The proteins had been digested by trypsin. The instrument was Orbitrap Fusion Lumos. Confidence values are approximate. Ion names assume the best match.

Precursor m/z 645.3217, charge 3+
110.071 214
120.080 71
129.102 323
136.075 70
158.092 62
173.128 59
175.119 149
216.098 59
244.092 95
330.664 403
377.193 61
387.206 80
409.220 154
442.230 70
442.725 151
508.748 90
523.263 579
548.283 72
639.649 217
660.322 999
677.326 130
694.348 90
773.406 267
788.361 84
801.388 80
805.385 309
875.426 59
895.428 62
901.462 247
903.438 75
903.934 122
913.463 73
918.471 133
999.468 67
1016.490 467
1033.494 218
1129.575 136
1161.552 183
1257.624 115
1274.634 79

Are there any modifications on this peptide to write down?
No modifications to list.

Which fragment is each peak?
660.322 y5 | 523.263 y4 | 1016.490 y8 | 330.664 y5^2+ | 805.385 b7 | 773.406 y6 | 901.462 y7 | 1033.494 b9 | 639.649 precursor-17^3+ | 110.071 H immonium | 1161.552 b10 | 409.220 y3 | 442.725 y7-17^2+ | 175.119 y1 | 1129.575 y9 | 918.471 b8 | 677.326 b6 | 903.934 y15^2+ isotope | 1257.624 y10 | 244.092 internal NE | 508.748 y8^2+ | 788.361 b7-17 | 387.206 y6^2+ | 801.388 y13^2+ | 1274.634 b11 | 903.438 y15^2+ | 548.283 b5 | 120.080 F immonium | 136.075 Y immonium | 999.468 y8-17 | 158.092 y1-17 | 216.098 internal TN

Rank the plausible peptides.
KGFTNEQIDQIHNAYR (secure, 99%)

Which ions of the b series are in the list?
b5, b6, b7, b8, b9, b10 and b11.

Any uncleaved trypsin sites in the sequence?
Yes, 1: after K1.

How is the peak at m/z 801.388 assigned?
mz=801.388; ion=y13^2+; description=the last 13 residues (TNEQIDQIHNAYR), charge 2+

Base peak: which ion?
That peak, m/z 660.322, is y5: the last 5 residues (HNAYR), charge 1+.